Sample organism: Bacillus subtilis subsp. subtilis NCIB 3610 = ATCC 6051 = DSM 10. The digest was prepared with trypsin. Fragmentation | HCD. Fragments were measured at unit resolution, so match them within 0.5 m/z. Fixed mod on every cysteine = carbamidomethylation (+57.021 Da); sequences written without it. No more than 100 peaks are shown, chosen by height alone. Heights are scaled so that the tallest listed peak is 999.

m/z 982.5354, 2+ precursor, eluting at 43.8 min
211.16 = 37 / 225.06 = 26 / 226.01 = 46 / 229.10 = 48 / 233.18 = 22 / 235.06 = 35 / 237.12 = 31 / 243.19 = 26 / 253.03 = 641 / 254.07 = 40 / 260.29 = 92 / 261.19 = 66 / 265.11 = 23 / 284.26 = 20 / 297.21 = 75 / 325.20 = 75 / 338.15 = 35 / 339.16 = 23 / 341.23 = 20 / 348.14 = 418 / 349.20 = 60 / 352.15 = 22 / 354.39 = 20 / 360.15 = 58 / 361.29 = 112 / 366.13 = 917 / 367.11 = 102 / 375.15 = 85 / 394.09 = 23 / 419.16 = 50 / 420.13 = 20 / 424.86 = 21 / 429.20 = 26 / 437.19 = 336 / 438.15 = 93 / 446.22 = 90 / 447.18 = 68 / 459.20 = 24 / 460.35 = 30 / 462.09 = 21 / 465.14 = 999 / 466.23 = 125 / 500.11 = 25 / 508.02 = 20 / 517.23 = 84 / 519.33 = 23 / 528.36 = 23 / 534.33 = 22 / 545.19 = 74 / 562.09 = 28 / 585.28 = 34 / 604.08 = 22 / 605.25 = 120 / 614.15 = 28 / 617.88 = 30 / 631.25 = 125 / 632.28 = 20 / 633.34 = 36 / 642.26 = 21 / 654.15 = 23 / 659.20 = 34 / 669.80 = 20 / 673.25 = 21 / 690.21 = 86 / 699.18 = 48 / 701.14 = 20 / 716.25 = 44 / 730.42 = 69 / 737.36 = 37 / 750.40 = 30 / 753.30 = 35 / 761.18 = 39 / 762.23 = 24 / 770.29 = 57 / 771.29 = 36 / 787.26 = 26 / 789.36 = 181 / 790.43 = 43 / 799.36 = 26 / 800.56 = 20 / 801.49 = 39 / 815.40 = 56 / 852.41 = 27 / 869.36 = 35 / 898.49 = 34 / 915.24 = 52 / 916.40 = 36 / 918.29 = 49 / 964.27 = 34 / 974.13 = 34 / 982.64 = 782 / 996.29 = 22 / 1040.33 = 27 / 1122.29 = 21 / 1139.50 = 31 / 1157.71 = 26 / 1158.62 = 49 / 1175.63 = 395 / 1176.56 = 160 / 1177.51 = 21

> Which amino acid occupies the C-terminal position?
Residue: lysine (K).

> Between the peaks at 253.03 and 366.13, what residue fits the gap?
The spacing comes out at 113.10. That corresponds to leucine or isoleucine (L/I), residue mass 113.08.

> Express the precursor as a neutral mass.
Result 1963.056 Da; calc: (m/z − 1.00728) × 2.

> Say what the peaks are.
y(2)+ 260.29; y(3)+ 361.29; y(4)+ 460.35; y(5)+ 517.23; y(6)+ 631.25; y(7)+ 730.42; y(8)+ 801.49; y(11)+ 1175.63; b(2)+ 253.03; b(3)+ 366.13; b(4)+ 465.14; b(6)+ 633.34; b(7)+ 690.21; b(8)+ 789.36; y(9)-NH3+ 898.49; b(2)-H2O+ 235.06; b(3)-H2O+ 348.14; a(2)+ 225.06; a(3)+ 338.15; a(4)+ 437.19; a(5)+ 534.33; a(6)+ 605.25; b(3)+ iso1 367.11; b(4)+ iso1 466.23; y(6)+ iso1 632.28; b(8)+ iso1 790.43; y(11)+ iso1 1176.56

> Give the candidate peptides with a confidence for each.
HDLVPAGVPYNAVNGVTLK
Match probability: 99%

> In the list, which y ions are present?
y2, y3, y4, y5, y6, y7, y8 and y11.